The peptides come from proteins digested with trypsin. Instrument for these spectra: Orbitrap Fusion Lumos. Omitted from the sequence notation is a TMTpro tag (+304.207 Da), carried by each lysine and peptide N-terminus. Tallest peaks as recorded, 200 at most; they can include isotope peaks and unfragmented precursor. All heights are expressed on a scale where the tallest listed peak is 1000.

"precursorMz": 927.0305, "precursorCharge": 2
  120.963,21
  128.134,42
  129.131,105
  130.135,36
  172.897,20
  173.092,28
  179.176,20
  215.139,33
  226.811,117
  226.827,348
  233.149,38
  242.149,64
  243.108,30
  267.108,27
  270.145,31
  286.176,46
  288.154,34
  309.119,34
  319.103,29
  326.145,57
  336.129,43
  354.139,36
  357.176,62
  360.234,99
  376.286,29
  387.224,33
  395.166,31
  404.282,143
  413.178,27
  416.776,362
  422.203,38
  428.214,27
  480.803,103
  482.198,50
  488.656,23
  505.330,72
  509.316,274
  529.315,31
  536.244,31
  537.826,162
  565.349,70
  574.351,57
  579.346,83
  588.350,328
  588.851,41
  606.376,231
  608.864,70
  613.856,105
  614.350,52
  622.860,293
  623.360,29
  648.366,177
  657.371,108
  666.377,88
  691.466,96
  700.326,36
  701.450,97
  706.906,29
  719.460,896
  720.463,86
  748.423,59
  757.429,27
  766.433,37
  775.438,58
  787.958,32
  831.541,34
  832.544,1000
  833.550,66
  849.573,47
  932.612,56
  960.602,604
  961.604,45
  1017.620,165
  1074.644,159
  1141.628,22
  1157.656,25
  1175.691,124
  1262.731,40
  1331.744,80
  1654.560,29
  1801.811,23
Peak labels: 233.15 (y2 +LT), 404.28 (b1 +V), 505.33 (b2 +T), 606.38 (b3 +T), 719.46 (b4 +I), 832.54 (b5 +I), 960.60 (b6 +Q), 1017.62 (b7 +G), 1074.64 (b8 +G), 1175.69 (b9 +T), 1262.73 (b10 +S), 215.14 (y2-H2O), 286.18 (y3-H2O), 387.22 (y4-H2O), 701.45 (b4-H2O), 1331.74 (b11-H2O), 376.29 (a1), 691.47 (a4), 932.61 (a6), 173.09 (internal TA), 242.15 (internal IQ), 243.11 (internal QGG), 270.15 (internal SVT-H2O), 288.15 (internal SVT), 128.13 (reporter), 129.13 (reporter), 130.14 (reporter), 720.46 (b4 isotope), 833.55 (b5 isotope), 961.60 (b6 isotope)
What it could be:
#1 VTTIIQGGTSSVTALT (prob. 99%)
PTMs: only the fixed ones | Monoisotopic mass: 1852.0478 Da | Matched intensity: 53% | Bond coverage: 11 of 15 | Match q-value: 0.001 | Precursor neutral mass: 1852.046 Da | Order not fixed by the main ion series: S11-A14, L15-T16